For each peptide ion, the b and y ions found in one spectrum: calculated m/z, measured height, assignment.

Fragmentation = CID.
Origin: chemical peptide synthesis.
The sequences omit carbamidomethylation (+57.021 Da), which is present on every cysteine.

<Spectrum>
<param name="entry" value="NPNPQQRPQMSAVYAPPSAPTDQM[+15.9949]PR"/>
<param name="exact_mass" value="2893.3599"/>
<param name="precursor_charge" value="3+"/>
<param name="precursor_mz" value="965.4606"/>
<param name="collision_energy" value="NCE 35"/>
<masses>272.172 326.146 382.174 419.207 423.199 430.700 466.219 547.266 551.257 558.261 596.288 606.788 642.306 662.293 675.323 679.316 724.857 763.340 773.372 806.388 835.417 841.907 852.406 860.393 890.433 931.430 932.470 982.476 1017.994 1018.462 1030.482 1060.528 1066.521 1108.533 1115.515 1172.562 1174.558 1191.569 1212.568 1236.592 1238.587 1278.601 1283.605 1312.105 1342.139 1360.631 1390.666 1446.668 1448.706 1545.737 1611.770 1616.774 1682.807 1703.806</masses>
<heights>1 1 1 1 1 1 3 6 1 2 1 67 4 2 5 1 9 2 2 14 7 100 1 16 16 5 6 1 18 18 3 1 1 2 10 1 5 1 67 1 1 1 6 1 2 1 1 4 4 1 2 1 21 1</heights>
<ann>"y2" "b3" "y6++" "y3" "b4" "y7++" "y8++" "y4" "b5" "y10++" "b10++" "y11++" "y12++" "y5" "b12++" "b6" "b13++" "y6" "y14++" "b14++" "b7" "b15++" "y16++" "y7" "b16++" "y8" "b8" "b18++" "b19++" "y9" "y19++" "b9" "b20++" "y20++" "y10" "y21++" "b22++" "b10" "y11" "y22++" "b23++" "b11" "y12" "b24++" "y24++" "b25++" "y25++" "y13" "b13" "y14" "b14" "y15" "b15" "y16"</ann>
</Spectrum>

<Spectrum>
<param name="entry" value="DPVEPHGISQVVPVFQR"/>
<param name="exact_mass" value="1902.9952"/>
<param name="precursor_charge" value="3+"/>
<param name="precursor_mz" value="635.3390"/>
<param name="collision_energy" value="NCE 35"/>
<masses>213.087 303.178 312.155 323.687 338.158 366.669 373.221 422.756 423.211 441.198 450.246 486.785 530.301 530.757 538.251 549.314 580.291 615.354 629.825 646.367 675.310 678.351 732.331 732.410 745.436 796.931 801.420 844.504 845.415 846.465 865.449 894.991 932.447 972.562 1059.595 1060.506 1159.574 1172.679 1229.700 1258.643</masses>
<heights>1 1 3 18 1 1 4 1 3 5 7 1 4 6 2 3 56 8 5 100 1 1 7 7 14 5 1 4 5 6 4 1 1 1 1 3 5 1 1 5</heights>
<ann>"b2" "y2" "b3" "y5++" "b6++" "b7++" "y6++" "y7++" "b8++" "b4" "y3" "y8++" "y9++" "b10++" "b5" "y4" "b11++" "y11++" "b12++" "y5" "b6" "b13++" "b7" "y13++" "y6" "y14++" "b15++" "y7" "b8" "y15++" "b16++" "y16++" "b9" "y8" "y9" "b10" "b11" "y10" "y11" "b12"</ann>
</Spectrum>

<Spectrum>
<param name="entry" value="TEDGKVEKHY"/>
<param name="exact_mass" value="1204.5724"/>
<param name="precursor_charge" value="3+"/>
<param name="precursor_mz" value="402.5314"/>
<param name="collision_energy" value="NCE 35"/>
<masses>182.081 231.098 266.124 288.642 319.140 338.177 346.124 430.735 444.227 447.235 488.248 512.757 531.241 552.770 576.278 630.309 675.346 887.447</masses>
<heights>4 11 1 1 4 1 1 13 2 1 100 7 1 13 1 1 1 1</heights>
<ann>"y1" "b2" "b5++" "y4++" "y2" "y5++" "b3" "y7++" "b8++" "y3" "y8++" "b9++" "b5" "y9++" "y4" "b6" "y5" "b8"</ann>
</Spectrum>

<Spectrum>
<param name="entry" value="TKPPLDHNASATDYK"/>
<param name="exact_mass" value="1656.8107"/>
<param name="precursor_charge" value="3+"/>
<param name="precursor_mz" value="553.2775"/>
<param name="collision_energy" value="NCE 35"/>
<masses>164.105 213.105 230.150 269.173 299.148 310.176 327.203 378.182 395.216 424.255 425.203 435.204 452.238 487.756 503.733 526.251 531.272 537.340 561.247 566.791 597.288 617.315 617.789 652.366 666.315 674.828 684.320 714.841 755.357 756.360 789.425 869.400 903.468 974.505 1006.459 1121.486 1234.570 1331.623</masses>
<heights>1 1 5 1 1 7 1 1 1 1 1 1 1 1 2 1 1 1 1 1 1 1 1 1 3 16 1 100 1 1 1 1 1 1 1 1 1 1</heights>
<ann>"b3++" "y3++" "b2" "b5++" "y5++" "y2" "b3" "y7++" "b7++" "b4" "y3" "y8++" "b8++" "b9++" "y9++" "y4" "b10++" "b5" "y10++" "b11++" "y5" "b12++" "y11++" "b6" "y12++" "b13++" "y6" "y13++" "y7" "b14++" "b7" "y8" "b8" "b9" "y9" "y10" "y11" "y12"</ann>
</Spectrum>

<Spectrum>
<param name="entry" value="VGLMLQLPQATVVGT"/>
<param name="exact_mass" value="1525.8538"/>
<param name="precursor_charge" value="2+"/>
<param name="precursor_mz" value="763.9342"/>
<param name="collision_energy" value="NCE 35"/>
<masses>270.181 276.155 375.224 401.222 476.271 514.306 547.309 642.364 755.448 772.420 885.504 980.560 1013.563 1051.597 1126.647 1152.645 1251.713 1257.687 1350.781 1370.771 1407.803</masses>
<heights>1 2 2 2 1 6 1 18 100 21 16 2 4 5 2 4 19 1 3 1 1</heights>
<ann>"b3" "y3" "y4" "b4" "y5" "b5" "y6" "b6" "b7" "y8" "y9" "b9" "y10" "b10" "y11" "b11" "b12" "y12" "b13" "y13" "b14"</ann>
</Spectrum>

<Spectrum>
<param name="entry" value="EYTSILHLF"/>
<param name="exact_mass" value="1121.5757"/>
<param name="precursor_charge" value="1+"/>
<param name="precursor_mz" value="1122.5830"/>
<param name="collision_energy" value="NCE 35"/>
<masses>394.161 416.229 481.193 529.313 594.277 642.397 707.361 729.429 830.477 844.420 957.504 993.540</masses>
<heights>1 14 1 8 2 3 4 3 4 51 100 3</heights>
<ann>"b3" "y3" "b4" "y4" "b5" "y5" "b6" "y6" "y7" "b7" "b8" "y8"</ann>
</Spectrum>

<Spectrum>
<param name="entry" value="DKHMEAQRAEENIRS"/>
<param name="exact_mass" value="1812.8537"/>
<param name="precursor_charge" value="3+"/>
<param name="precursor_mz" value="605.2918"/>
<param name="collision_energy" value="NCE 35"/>
<masses>188.121 244.129 245.143 262.151 356.658 374.185 375.235 381.188 409.704 487.754 489.278 498.738 512.229 534.256 551.784 587.302 618.321 641.271 651.823 663.299 712.308 717.344 720.320 747.363 776.862 785.873 818.400 840.367 849.921 974.501 1196.548</masses>
<heights>1 3 1 1 1 1 1 1 1 2 4 1 3 2 2 16 2 2 12 1 1 34 1 1 2 100 2 1 1 1 1</heights>
<ann>"y3++" "b2" "y4++" "y2" "b6++" "y6++" "y3" "b3" "y7++" "y8++" "y4" "b8++" "b4" "b9++" "y9++" "y10++" "y5" "b5" "y11++" "b11++" "b6" "y12++" "b12++" "y6" "b13++" "y13++" "y7" "b7" "y14++" "y8" "b10"</ann>
</Spectrum>

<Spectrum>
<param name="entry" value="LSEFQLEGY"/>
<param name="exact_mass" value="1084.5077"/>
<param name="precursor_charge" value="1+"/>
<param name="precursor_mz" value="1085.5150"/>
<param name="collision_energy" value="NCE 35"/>
<masses>330.166 368.145 477.234 481.229 605.293 609.288 718.377 756.356 847.420 885.399 904.441 972.431</masses>
<heights>1 1 6 3 25 13 42 14 100 5 62 2</heights>
<ann>"b3" "y3" "b4" "y4" "b5" "y5" "b6" "y6" "b7" "y7" "b8" "y8"</ann>
</Spectrum>

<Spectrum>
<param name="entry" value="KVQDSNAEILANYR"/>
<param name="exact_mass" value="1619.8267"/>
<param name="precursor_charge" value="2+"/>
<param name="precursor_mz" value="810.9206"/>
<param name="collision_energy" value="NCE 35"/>
<masses>228.171 338.182 356.229 372.188 452.225 471.256 475.259 493.251 523.262 532.280 549.793 558.288 585.312 633.310 636.346 642.333 672.331 697.339 723.865 743.368 746.873 749.430 872.411 878.473 949.510 985.495 1063.553 1098.579 1150.585 1169.616 1265.612 1283.659 1393.671 1446.722 1492.739</masses>
<heights>1 13 4 1 18 31 1 1 49 1 1 3 1 1 68 1 5 6 3 8 8 52 13 49 42 18 31 17 100 9 45 4 38 3 18</heights>
<ann>"b2" "y2" "b3" "b7++" "y3" "b4" "y8++" "b9++" "y4" "y9++" "b10++" "b5" "b11++" "y11++" "y5" "b12++" "b6" "y12++" "b13++" "b7" "y13++" "y6" "b8" "y7" "y8" "b9" "y9" "b10" "y10" "b11" "y11" "b12" "y12" "b13" "y13"</ann>
</Spectrum>

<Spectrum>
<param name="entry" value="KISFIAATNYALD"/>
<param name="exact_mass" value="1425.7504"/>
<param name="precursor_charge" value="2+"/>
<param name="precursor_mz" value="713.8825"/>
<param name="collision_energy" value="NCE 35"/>
<masses>242.186 247.129 318.166 329.218 366.226 476.287 481.229 555.303 589.371 590.822 595.272 647.364 660.408 696.320 731.445 767.357 832.493 838.394 946.536 951.478 1098.547 1109.599 1180.636 1185.579 1293.720 1298.663</masses>
<heights>3 20 6 2 1 13 8 10 71 52 14 100 46 58 61 25 27 49 14 12 6 26 94 6 1 1</heights>
<ann>"b2" "y2" "y3" "b3" "b7++" "b4" "y4" "b10++" "b5" "b11++" "y5" "b12++" "b6" "y6" "b7" "y7" "b8" "y8" "b9" "y9" "y10" "b10" "b11" "y11" "b12" "y12"</ann>
</Spectrum>

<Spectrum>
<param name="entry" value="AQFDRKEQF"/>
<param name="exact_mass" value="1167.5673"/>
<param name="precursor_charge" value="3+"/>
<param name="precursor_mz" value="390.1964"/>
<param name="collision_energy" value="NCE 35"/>
<masses>166.086 200.103 276.145 294.145 309.653 347.171 354.195 411.709 423.187 438.222 462.198 485.243 502.251 549.272 551.282 618.299 707.383 746.394 822.410</masses>
<heights>4 10 1 1 1 1 3 3 1 1 1 100 2 6 1 1 1 1 1</heights>
<ann>"y1" "b2" "y4++" "y2" "b5++" "b3" "y5++" "y6++" "y3" "b7++" "b4" "y7++" "b8++" "y8++" "y4" "b5" "y5" "b6" "y6"</ann>
</Spectrum>